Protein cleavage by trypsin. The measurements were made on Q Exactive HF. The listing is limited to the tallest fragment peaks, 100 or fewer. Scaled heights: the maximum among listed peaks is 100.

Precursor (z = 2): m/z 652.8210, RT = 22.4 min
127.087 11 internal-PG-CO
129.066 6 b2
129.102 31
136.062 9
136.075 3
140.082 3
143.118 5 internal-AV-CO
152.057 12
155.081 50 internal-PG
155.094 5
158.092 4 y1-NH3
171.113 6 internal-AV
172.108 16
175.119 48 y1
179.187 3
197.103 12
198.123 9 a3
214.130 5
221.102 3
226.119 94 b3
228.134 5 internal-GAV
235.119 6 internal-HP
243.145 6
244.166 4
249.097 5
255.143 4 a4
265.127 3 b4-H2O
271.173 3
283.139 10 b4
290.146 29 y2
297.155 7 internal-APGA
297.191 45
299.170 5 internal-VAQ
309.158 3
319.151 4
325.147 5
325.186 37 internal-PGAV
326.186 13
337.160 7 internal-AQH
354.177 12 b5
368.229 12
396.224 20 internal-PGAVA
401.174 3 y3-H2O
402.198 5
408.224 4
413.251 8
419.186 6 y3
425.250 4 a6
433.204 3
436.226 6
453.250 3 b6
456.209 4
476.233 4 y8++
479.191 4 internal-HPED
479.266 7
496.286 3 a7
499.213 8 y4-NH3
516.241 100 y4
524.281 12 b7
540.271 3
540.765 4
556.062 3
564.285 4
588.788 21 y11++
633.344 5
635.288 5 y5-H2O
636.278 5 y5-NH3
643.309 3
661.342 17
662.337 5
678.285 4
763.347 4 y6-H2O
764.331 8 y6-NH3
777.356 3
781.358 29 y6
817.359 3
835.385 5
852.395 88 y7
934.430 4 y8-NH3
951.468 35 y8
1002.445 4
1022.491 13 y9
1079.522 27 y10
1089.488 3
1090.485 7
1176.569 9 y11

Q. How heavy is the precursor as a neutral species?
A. Mass (neutral) 1303.627 Da, computed as (m/z − 1.00728) × 2.

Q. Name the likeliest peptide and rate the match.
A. GAPGAVAQHPEDR
ID confidence: 99%

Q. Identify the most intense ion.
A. What appears at m/z 516.241 is y4, namely the last 4 residues (PEDR), charge 1+.

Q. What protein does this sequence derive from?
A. Mitochondrial acidic protein mam33 (ALT_1858, A0AAN4T8D1, Aspergillus lentulus), residues 165 to 177; the same sequence is also encoded elsewhere (other genes: 1).

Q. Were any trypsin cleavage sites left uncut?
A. There are none.